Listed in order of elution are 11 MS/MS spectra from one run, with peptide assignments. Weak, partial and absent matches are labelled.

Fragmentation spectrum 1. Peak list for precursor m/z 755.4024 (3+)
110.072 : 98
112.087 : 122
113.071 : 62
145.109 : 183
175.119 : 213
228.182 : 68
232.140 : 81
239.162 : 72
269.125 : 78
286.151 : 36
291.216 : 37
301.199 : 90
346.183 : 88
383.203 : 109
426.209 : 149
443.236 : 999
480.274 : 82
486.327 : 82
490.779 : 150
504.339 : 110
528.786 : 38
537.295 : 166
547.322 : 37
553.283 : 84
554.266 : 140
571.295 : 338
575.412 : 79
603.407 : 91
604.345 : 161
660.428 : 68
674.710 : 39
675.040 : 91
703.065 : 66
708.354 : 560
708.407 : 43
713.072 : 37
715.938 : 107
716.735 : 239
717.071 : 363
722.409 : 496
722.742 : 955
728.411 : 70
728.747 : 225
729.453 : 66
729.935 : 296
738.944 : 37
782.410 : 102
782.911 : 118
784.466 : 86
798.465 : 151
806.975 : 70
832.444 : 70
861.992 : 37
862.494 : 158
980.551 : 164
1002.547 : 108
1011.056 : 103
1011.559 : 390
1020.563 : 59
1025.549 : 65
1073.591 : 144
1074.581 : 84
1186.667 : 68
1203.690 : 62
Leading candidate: (itraq4)-SK(itraq4)VGS(ph)TENIK(itraq4)HQPGGGR (75%); (itraq4)-SK(itraq4)VGST(ph)ENIK(itraq4)HQPGGGR (25%)
Localization is not certain.
Explained peaks (best match):
ion	m/z
y_5	443.236
precursor-98^3	722.742
y_7	708.354
y_6	571.295
b_10-98^2	729.935
y_1	175.119
cleaved tag	145.109
b_8-98^2	537.295
y_8	980.551
y_10^2	604.345
b_12-98^2	862.494
b_11-98^2	798.465
y_8^2	490.779
y_5-17	426.209
b_8-98	1073.591
y_6-17	554.266
R-17 immonium	112.087
y_14-98^2 M+1	782.911
b_2	504.339
y_14-98^2	782.410
H immonium	110.072
b_3	603.407
y_4	346.183
b_7-98^2	480.274
b_2-18	486.327
b_1	232.140
a_3	575.412
int PGGG	269.125
b_9-98	1186.667
b_4	660.428
b_5-98	729.453
y_9^2	547.322
y_6^2	286.151

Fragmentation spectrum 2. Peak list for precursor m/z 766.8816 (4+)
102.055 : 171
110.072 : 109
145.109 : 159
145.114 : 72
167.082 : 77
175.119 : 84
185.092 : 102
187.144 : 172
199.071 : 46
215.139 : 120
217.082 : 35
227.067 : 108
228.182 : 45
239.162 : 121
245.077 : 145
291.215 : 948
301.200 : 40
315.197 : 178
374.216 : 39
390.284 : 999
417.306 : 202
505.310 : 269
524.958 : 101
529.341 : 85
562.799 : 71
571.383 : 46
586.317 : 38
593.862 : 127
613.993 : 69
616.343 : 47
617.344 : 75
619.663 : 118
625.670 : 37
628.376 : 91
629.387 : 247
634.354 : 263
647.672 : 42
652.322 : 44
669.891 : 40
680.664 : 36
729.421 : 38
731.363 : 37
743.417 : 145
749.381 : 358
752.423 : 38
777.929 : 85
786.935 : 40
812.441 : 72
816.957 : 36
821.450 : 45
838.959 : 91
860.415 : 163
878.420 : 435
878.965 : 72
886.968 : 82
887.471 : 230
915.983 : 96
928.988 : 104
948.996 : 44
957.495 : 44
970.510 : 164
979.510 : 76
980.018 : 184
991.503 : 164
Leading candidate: (itraq4)-K(itraq4)PDGVK(itraq4)ES(ph)TESSNTTIEDEDVK(itraq4) (75%); (itraq4)-K(itraq4)PDGVK(itraq4)EST(ph)ESSNTTIEDEDVK(itraq4) (10%); (itraq4)-K(itraq4)PDGVK(itraq4)ESTES(ph)SNTTIEDEDVK(itraq4) (10%)
Localization is not certain.
Explained peaks (best match):
ion	m/z
y_2	390.284
y_1	291.215
y_6	878.420
y_5	749.381
y_3	505.310
y_4	634.354
b_3	629.387
b_13-98^2	887.471
b_1	417.306
b_3^2	315.197
int TI-28	187.144
E immonium	102.055
y_7	991.503
y_6-18	860.415
cleaved tag	145.109
int ED	245.077
b_10-98^2	743.417
b_7^2	593.862
int TI	215.139
int ED-18	227.067
b_8-98^2	628.376
b_6^2	529.341
y_4-18	616.343
int ES-18	199.071
b_11-98^2	786.935
y_5-18	731.363
int ES	217.082

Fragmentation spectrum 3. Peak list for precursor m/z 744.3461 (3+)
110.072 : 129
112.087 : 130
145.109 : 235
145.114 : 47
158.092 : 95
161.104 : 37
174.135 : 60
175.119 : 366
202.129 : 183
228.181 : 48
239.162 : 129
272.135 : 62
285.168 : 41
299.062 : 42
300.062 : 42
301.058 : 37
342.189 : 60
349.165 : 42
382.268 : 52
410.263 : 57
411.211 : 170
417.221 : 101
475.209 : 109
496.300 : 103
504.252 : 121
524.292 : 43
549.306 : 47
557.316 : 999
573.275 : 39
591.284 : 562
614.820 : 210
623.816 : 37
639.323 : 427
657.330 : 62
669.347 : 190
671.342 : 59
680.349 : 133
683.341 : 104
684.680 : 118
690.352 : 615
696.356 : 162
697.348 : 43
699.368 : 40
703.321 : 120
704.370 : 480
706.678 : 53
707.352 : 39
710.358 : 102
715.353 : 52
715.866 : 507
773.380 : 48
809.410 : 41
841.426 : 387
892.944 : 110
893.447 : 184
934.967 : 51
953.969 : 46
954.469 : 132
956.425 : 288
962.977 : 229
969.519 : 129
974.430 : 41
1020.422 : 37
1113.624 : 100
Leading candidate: (itraq4)-GM(ox)GS(ph)LDAMDK(itraq4)HLSSQNR (99%)
Explained peaks:
ion	m/z
y_8^2	557.316
y_5	591.284
y_11^2	715.866
y_6	704.370
y_7	841.426
y_1	175.119
cleaved tag	145.109
y_15-98^2 M+1	893.447
b_1	202.129
y_10^2	680.349
R-17 immonium	112.087
H immonium	110.072
y_4	504.252
b_6-98	703.321
y_15-98^2	892.944
b_4-98	475.209
y_3	417.221
y_8	1113.624
y_1-17	158.092
y_2-17	272.135
a_1	174.135
b_3-64	342.189
y_10-18^2	671.342
int K(itraq4)H	410.263
int K(itraq4)H-28	382.268
y_12^2	773.380
b_2	349.165
b_2-64	285.168
y_11-17^2	707.352
y_5-18	573.275
b_9-98	1020.422

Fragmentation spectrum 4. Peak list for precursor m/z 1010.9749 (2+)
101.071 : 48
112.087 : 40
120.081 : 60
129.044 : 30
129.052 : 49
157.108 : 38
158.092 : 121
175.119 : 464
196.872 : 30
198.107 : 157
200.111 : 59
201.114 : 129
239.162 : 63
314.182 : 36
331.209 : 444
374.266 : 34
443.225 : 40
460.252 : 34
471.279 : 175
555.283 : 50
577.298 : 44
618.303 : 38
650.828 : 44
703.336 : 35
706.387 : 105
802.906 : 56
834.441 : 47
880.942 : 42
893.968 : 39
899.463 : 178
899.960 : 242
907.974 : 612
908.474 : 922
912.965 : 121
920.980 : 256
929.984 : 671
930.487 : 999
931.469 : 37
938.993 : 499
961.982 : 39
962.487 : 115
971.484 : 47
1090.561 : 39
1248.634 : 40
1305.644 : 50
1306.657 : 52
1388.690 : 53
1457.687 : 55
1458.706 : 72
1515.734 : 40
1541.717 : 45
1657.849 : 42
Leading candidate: (itraq4)-RTS(ph)M(ox)GGTQQQFVEGVR (70%); (itraq4)-RT(ph)SM(ox)GGTQQQFVEGVR (30%)
Localization is not certain.
Explained peaks (best match):
ion	m/z
y_1	175.119
y_3	331.209
b_3-98	471.279
y_1-17	158.092
y_6	706.387
F immonium	120.081
y_13-64	1388.690
y_12 M+1	1306.657
y_12	1305.644
Q immonium	101.071
y_7	834.441
y_11	1248.634
R-17 immonium	112.087
y_4-17	443.225
precursor-98^2	961.982
y_9	1090.561
y_1-18	157.108
y_3-17	314.182
y_4	460.252
a_2	374.266

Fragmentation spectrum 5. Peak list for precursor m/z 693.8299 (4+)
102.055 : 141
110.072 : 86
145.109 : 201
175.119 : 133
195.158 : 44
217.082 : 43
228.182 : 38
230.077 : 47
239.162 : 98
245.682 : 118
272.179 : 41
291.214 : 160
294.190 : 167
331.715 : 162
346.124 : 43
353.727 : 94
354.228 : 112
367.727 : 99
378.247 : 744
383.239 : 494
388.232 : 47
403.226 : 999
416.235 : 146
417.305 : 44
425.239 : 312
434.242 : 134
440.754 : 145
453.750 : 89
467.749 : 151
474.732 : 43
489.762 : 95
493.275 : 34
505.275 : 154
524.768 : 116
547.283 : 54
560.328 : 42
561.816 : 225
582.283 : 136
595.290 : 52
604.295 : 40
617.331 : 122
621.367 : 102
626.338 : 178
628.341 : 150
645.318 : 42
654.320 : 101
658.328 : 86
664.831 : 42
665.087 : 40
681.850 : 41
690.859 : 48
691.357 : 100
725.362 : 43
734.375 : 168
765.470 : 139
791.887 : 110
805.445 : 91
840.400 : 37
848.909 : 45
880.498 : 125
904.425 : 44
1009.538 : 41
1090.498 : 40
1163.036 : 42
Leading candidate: (itraq4)-K(itraq4)TS(ph)FDENDSEELEDK(itraq4)DSK(itraq4) (75%); (itraq4)-K(itraq4)T(ph)SFDENDSEELEDK(itraq4)DSK(itraq4) (20%)
Localization is not certain.
Explained peaks (best match):
ion	m/z
y_2	378.247
y_4^2	383.239
b_5-98^2	425.239
y_7^2	561.816
cleaved tag	145.109
y_8^2	626.338
y_10^2	734.375
b_3-98^2	294.190
y_1	291.214
y_6^2	505.275
y_5^2	440.754
E immonium	102.055
y_4	765.470
y_5	880.498
y_8-18^2	617.331
y_11^2	791.887
b_4-98^2	367.727
b_6-98^2	489.762
y_9^2	690.859
int DK(itraq4)	388.232
int ND	230.077
y_12^2	848.909
b_1	417.305
y_13-18^2	904.425
int SEE	346.124
int SE	217.082
y_6	1009.538
y_9-18^2	681.850
b_8-98^2	604.295
y_12-17^2	840.400
y_3	493.275

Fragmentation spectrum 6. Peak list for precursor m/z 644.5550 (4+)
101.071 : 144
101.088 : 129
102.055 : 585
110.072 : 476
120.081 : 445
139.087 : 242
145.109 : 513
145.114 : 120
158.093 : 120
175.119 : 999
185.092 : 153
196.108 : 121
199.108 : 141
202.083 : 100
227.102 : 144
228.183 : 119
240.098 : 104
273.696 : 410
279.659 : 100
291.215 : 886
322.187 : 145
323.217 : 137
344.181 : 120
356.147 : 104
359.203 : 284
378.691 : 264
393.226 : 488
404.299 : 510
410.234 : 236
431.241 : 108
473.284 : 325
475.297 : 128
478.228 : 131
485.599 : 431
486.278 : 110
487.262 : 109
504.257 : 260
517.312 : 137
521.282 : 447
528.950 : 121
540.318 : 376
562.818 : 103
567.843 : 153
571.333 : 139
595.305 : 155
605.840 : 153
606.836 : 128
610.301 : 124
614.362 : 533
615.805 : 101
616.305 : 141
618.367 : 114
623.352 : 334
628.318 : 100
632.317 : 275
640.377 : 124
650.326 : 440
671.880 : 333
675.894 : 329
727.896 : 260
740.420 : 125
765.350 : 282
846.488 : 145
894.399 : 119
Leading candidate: (itraq4)-ERQES(ph)LK(itraq4)SPEEEDQQAFR with an M+1 precursor (90%)
Explained peaks:
ion	m/z
y_1	175.119
E immonium	102.055
cleaved tag	145.109
y_3	393.226
y_4	521.282
F immonium	120.081
y_5-17	632.317
b_5-98^2	378.691
b_10-98^2	727.896
y_4-17	504.257
y_2	322.187
Q immonium	101.071
b_7-98^2	571.333
y_1-17	158.093
b_4^2	344.181
int PEE	356.147
b_3^2	279.659

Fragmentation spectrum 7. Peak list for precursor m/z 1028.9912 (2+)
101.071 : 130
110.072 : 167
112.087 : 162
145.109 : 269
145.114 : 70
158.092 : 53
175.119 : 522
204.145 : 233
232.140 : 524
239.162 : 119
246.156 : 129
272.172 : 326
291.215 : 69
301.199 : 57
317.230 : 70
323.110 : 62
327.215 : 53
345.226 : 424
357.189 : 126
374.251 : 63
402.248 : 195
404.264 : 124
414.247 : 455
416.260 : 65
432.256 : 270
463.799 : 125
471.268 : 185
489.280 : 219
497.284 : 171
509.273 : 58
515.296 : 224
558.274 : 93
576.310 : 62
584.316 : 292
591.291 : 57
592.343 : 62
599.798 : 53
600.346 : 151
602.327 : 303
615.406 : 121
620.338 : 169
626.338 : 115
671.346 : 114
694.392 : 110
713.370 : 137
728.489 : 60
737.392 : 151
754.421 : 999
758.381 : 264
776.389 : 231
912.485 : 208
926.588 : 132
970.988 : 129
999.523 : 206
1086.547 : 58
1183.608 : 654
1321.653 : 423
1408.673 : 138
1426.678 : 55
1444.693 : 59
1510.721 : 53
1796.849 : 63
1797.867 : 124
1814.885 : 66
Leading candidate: (itraq4)-SLSTSSS(ph)PSSGTPGPSGLAR (70%); (itraq4)-SLSTSS(ph)SPSSGTPGPSGLAR (25%)
Localization is not certain.
Explained peaks (best match):
ion	m/z
y_8	754.421
y_13	1183.608
b_1	232.140
y_1	175.119
b_3-18	414.247
b_2	345.226
b_5-18	602.327
b_3	432.256
cleaved tag	145.109
a_1	204.145
b_7-98	776.389
b_4-18	515.296
y_10	912.485
y_11	999.523
b_5	620.338
R-17 immonium	112.087
y_6	600.346
y_8-17	737.392
y_2	246.156
a_3	404.264
a_2	317.230
y_4	416.260
a_5	592.343
int PGPSGL	509.273
y_12	1086.547
y_16-98	1426.678
y_1-17	158.092
b_2-18	327.215

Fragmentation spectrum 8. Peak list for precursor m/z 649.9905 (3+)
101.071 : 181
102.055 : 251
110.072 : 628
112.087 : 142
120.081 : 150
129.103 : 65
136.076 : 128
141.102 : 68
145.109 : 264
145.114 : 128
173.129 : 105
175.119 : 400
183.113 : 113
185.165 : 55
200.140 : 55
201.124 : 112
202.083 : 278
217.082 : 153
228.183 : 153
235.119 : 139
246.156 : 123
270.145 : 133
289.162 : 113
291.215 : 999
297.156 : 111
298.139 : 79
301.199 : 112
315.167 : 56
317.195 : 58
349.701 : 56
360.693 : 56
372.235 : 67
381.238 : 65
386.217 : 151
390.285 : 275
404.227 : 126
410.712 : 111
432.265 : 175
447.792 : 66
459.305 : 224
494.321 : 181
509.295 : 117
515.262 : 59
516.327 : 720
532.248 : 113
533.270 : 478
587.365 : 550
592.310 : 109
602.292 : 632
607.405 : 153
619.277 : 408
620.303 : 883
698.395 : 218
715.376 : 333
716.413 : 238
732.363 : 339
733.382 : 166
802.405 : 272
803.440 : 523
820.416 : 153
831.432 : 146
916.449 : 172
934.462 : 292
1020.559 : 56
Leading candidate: (itraq4)-TASESISNLSEAGS(ph)VK(itraq4) (99%)
Explained peaks:
ion	m/z
y_1	291.215
b_5	620.303
y_4-98	516.327
b_5-18	602.292
y_5-98	587.365
y_7-98	803.440
b_4	533.270
b_6-18	715.376
b_8	934.462
int SN	202.083
y_2	390.285
b_7-18	802.405
cleaved tag	145.109
E immonium	102.055
y_6-98	716.413
y_3-98	459.305
b_8-18	916.449
b_6	733.382
int SE	217.082
b_7	820.416
b_3-18	386.217
b_3	404.227
b_1	246.156
int SI-18	183.113
int SI	201.124
int ISN-18	297.156
a_5	592.310
int SI-28	173.129
b_4-18	515.262
b_2	317.195
int ISN	315.167

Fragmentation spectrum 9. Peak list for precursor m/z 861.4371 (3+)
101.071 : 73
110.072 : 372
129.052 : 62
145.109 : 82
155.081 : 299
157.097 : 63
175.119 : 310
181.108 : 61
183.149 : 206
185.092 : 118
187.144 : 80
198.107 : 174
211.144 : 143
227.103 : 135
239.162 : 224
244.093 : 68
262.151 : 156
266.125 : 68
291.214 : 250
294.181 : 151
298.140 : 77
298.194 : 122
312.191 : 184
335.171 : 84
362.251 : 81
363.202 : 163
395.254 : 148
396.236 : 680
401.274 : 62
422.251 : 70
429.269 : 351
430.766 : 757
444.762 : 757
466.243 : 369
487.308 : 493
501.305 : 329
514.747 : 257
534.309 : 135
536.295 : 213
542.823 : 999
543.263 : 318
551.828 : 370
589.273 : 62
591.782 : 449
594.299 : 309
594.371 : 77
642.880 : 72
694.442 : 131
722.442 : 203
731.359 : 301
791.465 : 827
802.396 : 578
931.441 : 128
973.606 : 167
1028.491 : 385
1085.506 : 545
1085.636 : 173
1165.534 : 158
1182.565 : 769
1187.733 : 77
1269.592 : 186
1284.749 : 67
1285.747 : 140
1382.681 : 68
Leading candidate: (itraq4)-RQPPVS(ph)PLTLSPGPEAHQGFSR (99%)
Explained peaks:
ion	m/z
b_6-98	791.465
y_11	1182.565
b_7-98^2	444.762
b_6-98^2	396.236
y_7	802.396
y_10	1085.506
y_11^2	591.782
y_9	1028.491
H immonium	110.072
b_9-98^2	551.828
y_4	466.243
b_2	429.269
b_8-98^2	501.305
y_10^2	543.263
y_1	175.119
y_5	594.299
y_6	731.359
int PG	155.081
y_9^2	514.747
int PL-28	183.149
b_5	722.442
y_12	1269.592
b_4^2	312.191
y_11-17	1165.534
y_2	262.151
int PPV	294.181
int PL	211.144
int PE	227.103
y_8	931.441
int SP	185.092
cleaved tag	145.109
int PEA	298.140
Q immonium	101.071
int HQ	266.125
y_13	1382.681
int SP-28	157.097
a_2	401.274
int PGPEAH	589.273

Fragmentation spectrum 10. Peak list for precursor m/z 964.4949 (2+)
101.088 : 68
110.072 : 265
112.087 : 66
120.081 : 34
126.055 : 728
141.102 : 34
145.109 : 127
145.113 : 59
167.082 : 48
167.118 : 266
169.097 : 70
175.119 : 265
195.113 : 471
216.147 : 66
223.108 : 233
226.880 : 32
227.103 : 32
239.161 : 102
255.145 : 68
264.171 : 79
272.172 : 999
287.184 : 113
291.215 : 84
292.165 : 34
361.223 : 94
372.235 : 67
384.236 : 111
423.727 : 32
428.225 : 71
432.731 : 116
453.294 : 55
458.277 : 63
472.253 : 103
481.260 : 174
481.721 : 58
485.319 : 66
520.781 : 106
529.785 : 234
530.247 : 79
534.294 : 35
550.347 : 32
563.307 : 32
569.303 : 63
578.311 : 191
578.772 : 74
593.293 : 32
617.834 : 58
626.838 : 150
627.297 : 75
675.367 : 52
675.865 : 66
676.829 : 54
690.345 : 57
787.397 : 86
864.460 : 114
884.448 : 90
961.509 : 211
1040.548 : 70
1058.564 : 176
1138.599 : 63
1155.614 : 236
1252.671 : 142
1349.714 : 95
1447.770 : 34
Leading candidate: (itraq4)-AAPPPPPPPPPLESS(ph)PR (90%); (itraq4)-AAPPPPPPPPPLES(ph)SPR (5%)
Localization is not certain.
Explained peaks (best match):
ion	m/z
y_2	272.172
int PP	195.113
int PP-28	167.118
y_1	175.119
y_11-98	1155.614
y_10-98^2	529.785
y_9-98	961.509
y_11-98^2	578.311
y_10-98	1058.564
y_9-98^2	481.260
y_12-98^2	626.838
y_12-98	1252.671
cleaved tag	145.109
y_8-98^2	432.731
y_8-98	864.460
b_2	287.184
b_3	384.236
y_13-98	1349.714
y_9^2	530.247
y_11^2	627.297
y_10^2	578.772
y_4-98	428.225
int AP	169.097
y_2-17	255.145
b_1	216.147
R-17 immonium	112.087
y_13-98^2 M+1	675.865
y_8^2	481.721
y_13-98^2	675.367
int PPPLE	534.294
int PPP	292.165
int AP-28	141.102

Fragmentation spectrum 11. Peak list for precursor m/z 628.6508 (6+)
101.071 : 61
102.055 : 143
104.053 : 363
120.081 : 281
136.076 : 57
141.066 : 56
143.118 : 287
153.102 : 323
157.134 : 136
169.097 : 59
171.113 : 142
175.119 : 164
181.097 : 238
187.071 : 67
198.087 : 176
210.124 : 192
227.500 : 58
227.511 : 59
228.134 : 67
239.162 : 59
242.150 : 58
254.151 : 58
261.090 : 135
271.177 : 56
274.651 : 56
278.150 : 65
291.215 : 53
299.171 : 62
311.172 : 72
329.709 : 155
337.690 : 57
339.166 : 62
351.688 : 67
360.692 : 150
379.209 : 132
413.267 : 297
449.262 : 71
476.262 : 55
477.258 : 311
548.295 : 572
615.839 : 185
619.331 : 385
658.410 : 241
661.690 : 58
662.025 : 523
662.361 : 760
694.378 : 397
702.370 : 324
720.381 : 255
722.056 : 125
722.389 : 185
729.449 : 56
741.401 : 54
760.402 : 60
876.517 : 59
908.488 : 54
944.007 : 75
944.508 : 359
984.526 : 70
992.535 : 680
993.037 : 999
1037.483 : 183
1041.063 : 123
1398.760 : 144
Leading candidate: (itraq4)-FGQAATMEGIGAIGGT(ph)PPAFNRPAPGAEFAPNK(itraq4)R (90%)
Explained peaks:
ion	m/z
y_17^2 M+1	993.037
y_17^3 M+1	662.361
y_17^2	992.535
b_4	548.295
y_17^3	662.025
y_18^3	694.378
b_5	619.331
M immonium	104.053
b_6-18	702.370
b_3	477.258
int GI-28	143.118
F immonium	120.081
b_6	720.381
y_4	658.410
y_10^2	615.839
b_9	1037.483
y_1	175.119
y_4^2	329.709
y_12	1398.760
E immonium	102.055
int GI	171.113
int ME	261.090
y_18^2	1041.063
y_16^2	944.007
a_3	449.262
int EG	187.071
int GIG	228.134
int GIGA	299.171
Q immonium	101.071
y_6	876.517
int PA	169.097
int IGA	242.150
y_5	729.449
y_15^2	908.488

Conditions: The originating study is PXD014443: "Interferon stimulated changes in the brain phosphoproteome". Sample species: Mus musculus. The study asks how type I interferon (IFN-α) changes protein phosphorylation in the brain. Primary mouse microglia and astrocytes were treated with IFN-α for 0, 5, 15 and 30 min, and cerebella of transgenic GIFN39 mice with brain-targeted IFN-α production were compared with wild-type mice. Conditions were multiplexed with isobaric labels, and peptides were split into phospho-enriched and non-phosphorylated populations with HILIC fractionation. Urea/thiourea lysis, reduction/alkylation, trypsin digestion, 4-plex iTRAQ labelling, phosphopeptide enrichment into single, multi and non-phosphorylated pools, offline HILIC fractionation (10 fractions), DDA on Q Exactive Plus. Digestion protease: trypsin.